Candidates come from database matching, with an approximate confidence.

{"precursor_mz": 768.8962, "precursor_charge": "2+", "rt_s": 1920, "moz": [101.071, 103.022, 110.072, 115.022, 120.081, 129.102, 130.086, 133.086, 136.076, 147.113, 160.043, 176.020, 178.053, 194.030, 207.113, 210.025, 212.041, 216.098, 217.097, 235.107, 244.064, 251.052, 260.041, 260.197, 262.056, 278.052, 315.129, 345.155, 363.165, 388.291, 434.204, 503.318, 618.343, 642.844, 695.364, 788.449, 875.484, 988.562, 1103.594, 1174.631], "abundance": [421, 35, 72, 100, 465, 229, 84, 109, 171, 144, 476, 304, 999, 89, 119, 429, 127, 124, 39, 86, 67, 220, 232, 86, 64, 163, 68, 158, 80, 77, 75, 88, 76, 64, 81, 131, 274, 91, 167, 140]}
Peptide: FSQADLSGIDDKIK
Certainty: firm, 99%
PTMs: none; Monoisotopic mass: 1535.7831 Da; Explained intensity: 46%; Backbone bonds with an ion: 12 of 13; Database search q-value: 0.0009; Residues the ladder does not order: G8-I9
Explained peaks: 101.071 Imm-Q, 120.081 Imm-F, 129.102 y(1)-H2O, 130.086 y(1)-NH3, 147.113 y(1), 207.113 a(2), 217.097 b(2)-H2O, 235.107 b(2), 260.197 y(2), 315.129 int(QAD), 345.155 b(3)-H2O, 363.165 b(3), 388.291 y(3), 434.204 b(4), 503.318 y(4), 618.343 y(5), 642.844 y(12)-H2O 2+, 695.364 y(13) 2+, 788.449 y(7), 875.484 y(8), 988.562 y(9), 1103.594 y(10), 1174.631 y(11)

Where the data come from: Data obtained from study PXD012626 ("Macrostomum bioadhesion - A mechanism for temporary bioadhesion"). This sample is of Macrostomum lignano origin. Recorded for this sample: strain: DV1; material: adhesive footprints. Digest: trypsin. The instrument in this experiment was Q Exactive; ions were fragmented by HCD.